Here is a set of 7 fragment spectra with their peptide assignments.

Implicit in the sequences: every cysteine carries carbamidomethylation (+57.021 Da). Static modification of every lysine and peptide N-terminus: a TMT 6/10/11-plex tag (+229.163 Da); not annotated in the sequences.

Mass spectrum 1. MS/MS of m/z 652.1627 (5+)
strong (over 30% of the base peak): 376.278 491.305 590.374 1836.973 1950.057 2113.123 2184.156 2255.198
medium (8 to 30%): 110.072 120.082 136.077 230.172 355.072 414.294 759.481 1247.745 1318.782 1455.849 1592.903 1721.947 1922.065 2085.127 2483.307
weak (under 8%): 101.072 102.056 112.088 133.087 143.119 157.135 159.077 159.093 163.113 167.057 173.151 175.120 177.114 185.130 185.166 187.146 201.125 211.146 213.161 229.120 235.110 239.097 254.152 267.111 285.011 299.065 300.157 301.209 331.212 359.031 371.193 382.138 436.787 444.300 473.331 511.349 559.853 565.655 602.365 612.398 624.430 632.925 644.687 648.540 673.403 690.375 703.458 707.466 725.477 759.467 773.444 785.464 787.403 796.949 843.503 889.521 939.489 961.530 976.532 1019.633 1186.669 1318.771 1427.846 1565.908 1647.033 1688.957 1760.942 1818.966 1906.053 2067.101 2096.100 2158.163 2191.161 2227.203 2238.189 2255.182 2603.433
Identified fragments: 376.28: y1 +K, 491.31: y2 +D, 590.37: y3 +V, 703.46: y4 +L, 889.52: y6 +DA, 2238.19: y18, 759.48: b3 +GKD, 436.79: b4++ +I, 1019.63: b5 +F, 559.85: b6++ +V, 1247.75: b7 +E, 1318.78: b8 +A, 1455.85: b9 +H, 1592.90: b10 +H, 796.95: b10++, 1721.95: b11 +E, 1836.97: b12 +D, 1950.06: b13 +L, 2113.12: b14 +Y, 2184.16: b15 +A, 2255.18: b16 +A, 2483.31: b18 +ID, 1818.97: b12-H2O, 2096.10: b14-NH3, 1427.85: a9, 1922.07: a13, 2085.13: a14, 2227.20: a16, 157.14: int. AI-CO, 185.13: int. AI, 185.17: int. LV-CO, 201.13: int. DI-CO, 213.16: int. LV, 229.12: int. DI, 235.11: int. YA, 267.11: int. HE, 300.16: int. VEA, 371.19: int. AAID, 382.14: int. HED, 102.06: Imm-E, 110.07: Imm-H, 120.08: Imm-F, 136.08: Imm-Y, 230.17: cleaved tag
Possible identities:
1. GKDIFVEAHHEDLYAAIDALVDK - 99%
Stretches of unproven order: G1-D3

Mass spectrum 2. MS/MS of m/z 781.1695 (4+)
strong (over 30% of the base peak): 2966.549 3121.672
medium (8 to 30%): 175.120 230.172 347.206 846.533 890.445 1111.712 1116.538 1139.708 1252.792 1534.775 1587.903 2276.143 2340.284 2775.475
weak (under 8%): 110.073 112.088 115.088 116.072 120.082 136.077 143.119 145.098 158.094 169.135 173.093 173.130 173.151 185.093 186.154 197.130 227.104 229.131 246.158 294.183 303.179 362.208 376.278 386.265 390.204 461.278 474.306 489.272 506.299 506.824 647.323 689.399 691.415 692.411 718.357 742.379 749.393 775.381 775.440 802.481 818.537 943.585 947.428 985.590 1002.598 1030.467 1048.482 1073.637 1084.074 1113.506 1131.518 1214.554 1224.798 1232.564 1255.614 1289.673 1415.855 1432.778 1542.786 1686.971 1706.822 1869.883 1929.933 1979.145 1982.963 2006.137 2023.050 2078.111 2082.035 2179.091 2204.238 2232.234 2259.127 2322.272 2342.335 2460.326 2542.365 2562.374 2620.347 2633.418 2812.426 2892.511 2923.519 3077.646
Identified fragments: 175.12: y1 +R, 246.16: y2 +A, 347.21: y3 +T, 890.45: y8, 1116.54: y10 +PE, 718.36: y12++ +YR, 1534.78: y13 +V, 1706.82: y15 +GD, 1869.88: y16 +Y, 1982.96: y17 +I, 2082.04: y18 +V, 2179.09: y19 +P, 2276.14: y20 +P, 2633.42: y21 +K, 390.20: b1 +C, 489.27: b2 +V, 846.53: b3 +K, 943.59: b4 +P, 1139.71: b6 +PV, 1252.79: b7 +I, 1415.86: b8 +Y, 1587.90: b10 +GD, 1686.97: b11 +V, 2006.14: b13 +YR, 2232.23: b15 +PE, 2460.33: b17 +PM, 2775.48: b20 +TVD, 158.09: y1-NH3, 229.13: y2-NH3, 775.38: y7-H2O, 1255.61: y11-NH3, 2259.13: y20-NH3, 362.21: a1, 461.28: a2, 818.54: a3, 1111.71: a6, 1224.80: a7, 2204.24: a15, 3121.67: parent, 145.10: int. TA-CO, 169.14: int. PV-CO, 173.09: int. TA, 197.13: int. PV, 227.10: int. PE, 294.18: int. PPV, 112.09: Imm-R-NH3, 136.08: Imm-Y, 230.17: cleaved tag
Possible identities:
1. CVKPPVIYGDVYRPEPMTVDTAR - 99%
Stretches of unproven order: G9-D10, Y12-R13, P14-E15, P16-M17, T18-D20

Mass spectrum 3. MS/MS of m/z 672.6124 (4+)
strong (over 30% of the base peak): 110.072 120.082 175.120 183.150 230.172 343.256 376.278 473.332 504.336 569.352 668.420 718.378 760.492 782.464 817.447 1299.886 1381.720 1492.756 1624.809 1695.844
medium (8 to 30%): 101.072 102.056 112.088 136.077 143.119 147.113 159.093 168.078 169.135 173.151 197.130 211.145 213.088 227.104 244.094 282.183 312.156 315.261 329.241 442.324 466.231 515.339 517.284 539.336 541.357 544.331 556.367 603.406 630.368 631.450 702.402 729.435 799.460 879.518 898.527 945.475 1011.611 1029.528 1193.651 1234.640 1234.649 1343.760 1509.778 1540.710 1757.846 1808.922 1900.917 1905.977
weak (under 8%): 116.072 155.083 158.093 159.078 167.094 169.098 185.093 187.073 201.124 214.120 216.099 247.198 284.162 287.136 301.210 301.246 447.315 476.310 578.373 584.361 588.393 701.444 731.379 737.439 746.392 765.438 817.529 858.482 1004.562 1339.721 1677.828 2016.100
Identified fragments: 376.28: y1 +K, 631.45: y3 +RV, 760.49: y4 +E, 1004.56: y6 +ED, 1234.65: y8 +TE, 1381.72: y9 +F, 1509.78: y10 +Q, 1624.81: y11 +D, 1695.84: y12 +A, 1808.92: y13 +L, 1905.98: y14 +P, 343.26: b1 +L, 569.35: b3 +PE, 668.42: b4 +V, 782.46: b5 +N, 879.52: b6 +P, 1492.76: y10-NH3, 746.39: y10-H2O++, 1677.83: y12-H2O, 765.44: b5-NH3, 315.26: a1, 541.36: a3, 159.08: int. AD-CO, 183.15: int. PL-CO, 187.07: int. AD, 211.15: int. PL, 214.12: int. VN, 216.10: int. DQ-CO, 227.10: int. PE, 244.09: int. DQ, 282.18: int. PLA, 101.07: Imm-Q, 102.06: Imm-E, 112.09: Imm-R-NH3, 120.08: Imm-F, 230.17: cleaved tag
Possible identities:
1. LPEVNPLADQFTEEDERVK - 99%
Stretches of unproven order: P2-E3, T12-E13, E14-D15, R17-V18

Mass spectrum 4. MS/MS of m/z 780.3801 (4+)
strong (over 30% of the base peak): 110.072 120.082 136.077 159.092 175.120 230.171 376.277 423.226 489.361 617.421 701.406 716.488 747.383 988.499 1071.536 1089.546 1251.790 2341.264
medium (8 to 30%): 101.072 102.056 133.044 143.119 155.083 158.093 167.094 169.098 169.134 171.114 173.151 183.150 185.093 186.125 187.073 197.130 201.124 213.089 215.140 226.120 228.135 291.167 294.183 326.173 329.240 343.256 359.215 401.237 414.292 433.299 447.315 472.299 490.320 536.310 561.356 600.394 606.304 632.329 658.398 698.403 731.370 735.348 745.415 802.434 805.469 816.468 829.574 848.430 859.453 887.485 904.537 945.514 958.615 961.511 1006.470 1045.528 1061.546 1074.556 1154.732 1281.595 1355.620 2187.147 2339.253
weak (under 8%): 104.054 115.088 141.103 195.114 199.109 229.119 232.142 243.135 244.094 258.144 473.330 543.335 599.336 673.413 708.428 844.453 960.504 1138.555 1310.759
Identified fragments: 175.12: y1 +R, 747.38: y7, 1006.47: y10 +GSD, 343.26: b1 +L, 414.29: b2 +A, 701.41: b5 +TGE, 887.49: b6 +W, 158.09: y1-NH3, 673.41: a5, 102.06: Imm-E, 104.05: Imm-M, 110.07: Imm-H, 120.08: Imm-F, 133.04: Imm-C(cam), 159.09: Imm-W, 230.17: cleaved tag
Possible identities:
1. LATGEWIGCFGLTEPNHGSDPGSMVTR - 90%
Stretches of unproven order: T3-E5, I7-H17, G18-D20, P21-T26

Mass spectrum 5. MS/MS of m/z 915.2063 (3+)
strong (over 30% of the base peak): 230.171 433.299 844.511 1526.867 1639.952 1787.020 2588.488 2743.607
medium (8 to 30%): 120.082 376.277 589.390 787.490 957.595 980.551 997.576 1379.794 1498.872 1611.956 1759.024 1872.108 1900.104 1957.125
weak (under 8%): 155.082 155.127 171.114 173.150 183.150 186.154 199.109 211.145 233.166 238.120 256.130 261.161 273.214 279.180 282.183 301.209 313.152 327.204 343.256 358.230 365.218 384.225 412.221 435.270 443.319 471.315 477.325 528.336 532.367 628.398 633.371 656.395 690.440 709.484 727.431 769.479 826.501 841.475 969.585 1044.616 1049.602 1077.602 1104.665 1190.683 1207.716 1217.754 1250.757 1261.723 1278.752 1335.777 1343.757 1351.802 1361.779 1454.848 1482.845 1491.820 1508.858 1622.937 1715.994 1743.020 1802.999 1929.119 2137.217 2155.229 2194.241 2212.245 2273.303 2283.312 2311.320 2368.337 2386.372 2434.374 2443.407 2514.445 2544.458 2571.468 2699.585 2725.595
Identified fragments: 376.28: y1 +K, 433.30: y2 +G, 532.37: y3 +V, 589.39: y4 +G, 690.44: y5 +T, 787.49: y6 +P, 844.51: y7 +G, 957.60: y8 +L, 1104.67: y9 +F, 1217.75: y10 +L, 1044.62: y18++, 2273.30: y20 +GQ, 2386.37: y21 +L, 2443.41: y22 +G, 301.21: b1 +A, 358.23: b2 +G, 471.32: b3 +L, 528.34: b4 +G, 656.40: b5 +Q, 727.43: b6 +A, 841.48: b7 +N, 997.58: b8 +R, 1207.72: b10 +PI, 1278.75: b11 +A, 1379.79: b12 +T, 1526.87: b13 +F, 1639.95: b14 +L, 1787.02: b15 +F, 1900.10: b16 +L, 1957.13: b17 +G, 2155.23: b19 +PT, 2212.25: b20 +G, 2311.32: b21 +V, 2368.34: b22 +G, 769.48: y6-H2O, 826.50: y7-H2O, 980.55: b8-NH3, 1077.60: b9-NH3, 1190.68: b10-NH3, 1261.72: b11-NH3, 1361.78: b12-H2O, 1508.86: b13-H2O, 1622.94: b14-NH3, 2137.22: b19-H2O, 2194.24: b20-H2O, 273.21: a1, 443.32: a3, 628.40: a5, 969.59: a8, 1250.76: a11, 1351.80: a12, 1498.87: a13, 1611.96: a14, 1759.02: a15, 1872.11: a16, 2283.31: a21, 2743.61: parent, 155.08: int. GP, 171.11: int. GL, 183.15: int. PI-CO, 199.11: int. PT, 211.15: int. PI, 233.17: int. FL-CO, 238.12: int. GPT-H2O, 256.13: int. GPT, 261.16: int. FL, 282.18: int. PIA, 313.15: int. GPTG, 412.22: int. PTGVG, 120.08: Imm-F, 230.17: cleaved tag
Possible identities:
1. AGLGQANRPIATFLFLGPTGVGK - 99%
Stretches of unproven order: P9-I10

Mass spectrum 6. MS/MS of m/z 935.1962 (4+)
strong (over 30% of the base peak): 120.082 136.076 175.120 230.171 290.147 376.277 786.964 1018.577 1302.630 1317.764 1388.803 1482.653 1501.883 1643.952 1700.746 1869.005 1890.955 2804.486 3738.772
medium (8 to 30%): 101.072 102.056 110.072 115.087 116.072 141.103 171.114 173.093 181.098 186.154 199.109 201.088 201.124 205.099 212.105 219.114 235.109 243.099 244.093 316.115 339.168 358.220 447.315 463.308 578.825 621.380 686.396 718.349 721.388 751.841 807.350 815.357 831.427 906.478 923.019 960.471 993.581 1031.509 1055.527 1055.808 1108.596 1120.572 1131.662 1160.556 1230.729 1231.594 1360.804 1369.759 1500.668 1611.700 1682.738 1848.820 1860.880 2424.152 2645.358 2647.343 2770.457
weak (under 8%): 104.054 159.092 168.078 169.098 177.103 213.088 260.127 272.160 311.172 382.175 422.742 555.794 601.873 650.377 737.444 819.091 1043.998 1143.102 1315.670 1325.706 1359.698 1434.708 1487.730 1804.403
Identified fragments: 175.12: y1 +R, 290.15: y2 +D, 1890.96: y17, 2424.15: y22, 358.22: b4++, 422.74: b5++ +E, 1500.67: b10, 815.36: b11++ +E, 1700.75: b12 +A, 1482.65: b10-H2O, 1611.70: b11-H2O, 1682.74: b12-H2O, 260.13: int. TGT, 316.12: int. ADE, 102.06: Imm-E, 104.05: Imm-M, 120.08: Imm-F, 136.08: Imm-Y, 230.17: cleaved tag
Possible identities:
1. ITRDEM[Oxidation]YCADEAFFTGTAAEVTPIRELDDR - 90%
Stretches of unproven order: I1-D4, M6-C8, A9-D10, F14-D28

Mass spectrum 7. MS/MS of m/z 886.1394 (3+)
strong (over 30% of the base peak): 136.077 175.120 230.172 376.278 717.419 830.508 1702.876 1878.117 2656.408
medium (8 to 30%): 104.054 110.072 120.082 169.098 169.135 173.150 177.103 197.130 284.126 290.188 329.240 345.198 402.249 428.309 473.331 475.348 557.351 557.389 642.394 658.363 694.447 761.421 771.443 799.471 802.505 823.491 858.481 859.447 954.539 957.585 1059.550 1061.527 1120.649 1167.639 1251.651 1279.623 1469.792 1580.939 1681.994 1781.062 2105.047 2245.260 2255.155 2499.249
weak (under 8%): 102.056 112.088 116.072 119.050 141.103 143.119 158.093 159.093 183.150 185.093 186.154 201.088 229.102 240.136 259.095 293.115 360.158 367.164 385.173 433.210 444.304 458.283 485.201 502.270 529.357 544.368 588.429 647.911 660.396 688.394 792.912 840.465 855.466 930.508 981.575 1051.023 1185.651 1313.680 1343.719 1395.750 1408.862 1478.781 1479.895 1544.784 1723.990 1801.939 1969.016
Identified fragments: 175.12: y1 +R, 402.25: y3 +NL, 855.47: y8, 954.54: y9 +V, 1313.68: y12 +PFD, 1469.79: y13 +R, 792.91: y14++ +D, 1969.02: y18, 345.20: b1 +D, 458.28: b2 +L, 557.35: b3 +V, 688.39: b4 +M, 1343.72: b10, 1702.88: b13 +PFD, 1801.94: b14 +V, 2255.16: b19, 158.09: y1-NH3, 529.36: a3, 660.40: a4, 2656.41: parent, 102.06: Imm-E, 104.05: Imm-M, 112.09: Imm-R-NH3, 120.08: Imm-F, 230.17: cleaved tag
Possible identities:
1. DLVMAAIEDRPFDVPAAVDNLR - 99%
Stretches of unproven order: A5-E8, P11-D13, P15-D19, N20-L21

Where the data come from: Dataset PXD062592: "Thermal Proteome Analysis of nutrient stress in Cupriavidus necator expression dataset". Sampled organism(s): Cupriavidus necator H16. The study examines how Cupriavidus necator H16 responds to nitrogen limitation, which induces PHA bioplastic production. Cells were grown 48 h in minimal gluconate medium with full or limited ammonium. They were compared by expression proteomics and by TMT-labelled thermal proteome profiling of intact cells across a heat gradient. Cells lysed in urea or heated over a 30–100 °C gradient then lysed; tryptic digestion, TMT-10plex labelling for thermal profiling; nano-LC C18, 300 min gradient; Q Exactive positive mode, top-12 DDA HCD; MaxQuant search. The peptides come from proteins digested with trypsin. The spectra were recorded on Q Exactive. Charge deconvolution was applied to those fragments whose charge was readable.